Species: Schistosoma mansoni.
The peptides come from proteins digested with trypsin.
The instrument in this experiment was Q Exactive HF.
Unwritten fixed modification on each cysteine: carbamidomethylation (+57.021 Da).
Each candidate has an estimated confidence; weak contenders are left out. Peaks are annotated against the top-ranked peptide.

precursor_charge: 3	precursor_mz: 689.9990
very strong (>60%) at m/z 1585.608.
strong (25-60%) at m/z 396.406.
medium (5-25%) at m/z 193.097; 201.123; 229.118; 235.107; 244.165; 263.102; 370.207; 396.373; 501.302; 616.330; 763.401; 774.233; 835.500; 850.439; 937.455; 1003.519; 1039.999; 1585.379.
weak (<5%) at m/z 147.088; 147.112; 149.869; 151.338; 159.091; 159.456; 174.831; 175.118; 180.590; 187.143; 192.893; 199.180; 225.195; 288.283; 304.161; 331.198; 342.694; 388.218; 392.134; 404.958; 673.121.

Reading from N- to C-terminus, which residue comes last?
Lysine, K.

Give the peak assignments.
147.112: y_1 | 244.165: y_2 | 331.198: y_3 | 388.218: y_4 | 501.302: y_5 | 616.330: y_6 | 763.401: y_7 | 850.439: y_8 | 937.455: y_9 | 370.207: b_3

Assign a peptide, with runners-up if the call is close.
LQQLDEGEFASSFDLGSPK
P(correct): 99%

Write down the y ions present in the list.
y1, y2, y3, y4, y5, y6, y7, y8 and y9.

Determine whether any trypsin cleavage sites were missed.
Missed cleavages: none.

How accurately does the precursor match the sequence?
The calculated m/z is 690.0005, so the error is -2.2 ppm.

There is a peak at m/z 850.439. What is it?
The peak at m/z 850.439 is y_8: the last 8 residues (SFDLGSPK), charge 1+.